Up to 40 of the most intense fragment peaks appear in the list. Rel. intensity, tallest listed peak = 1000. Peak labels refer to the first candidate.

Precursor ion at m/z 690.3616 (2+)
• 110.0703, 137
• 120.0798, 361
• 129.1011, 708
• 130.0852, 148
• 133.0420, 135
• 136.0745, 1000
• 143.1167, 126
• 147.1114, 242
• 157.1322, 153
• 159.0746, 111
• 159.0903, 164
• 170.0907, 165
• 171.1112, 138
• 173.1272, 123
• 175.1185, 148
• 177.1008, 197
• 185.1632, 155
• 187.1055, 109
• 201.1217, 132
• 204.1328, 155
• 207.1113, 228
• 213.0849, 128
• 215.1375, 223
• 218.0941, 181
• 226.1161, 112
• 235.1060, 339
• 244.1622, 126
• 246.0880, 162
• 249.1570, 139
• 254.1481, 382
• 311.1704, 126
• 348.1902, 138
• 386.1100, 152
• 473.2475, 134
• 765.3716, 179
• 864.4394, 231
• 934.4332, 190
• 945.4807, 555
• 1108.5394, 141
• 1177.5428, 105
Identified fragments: 147.1114 = y1 +K | 945.4807 = y9 | 473.2475 = y9^2 | 1108.5394 = y10 +Y | 159.0746 = b2 +GT | 129.1011 = y1-H2O | 130.0852 = y1-NH3 | 254.1481 = b3-H2O | 244.1622 = a3 | 136.0745 = immonium Y
Peptide: GTIYPDIVESGTK, fair, 70%

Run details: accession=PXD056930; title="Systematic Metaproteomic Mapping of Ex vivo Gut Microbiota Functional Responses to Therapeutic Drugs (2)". Conditions of this sample: organism: human gut metagenome; material: feces (ex vivo cultured gut microbiota). The protein sample was treated with trypsin for digestion. For these measurements the instrument was Orbitrap Exploris 480 and fragmentation was done by HCD.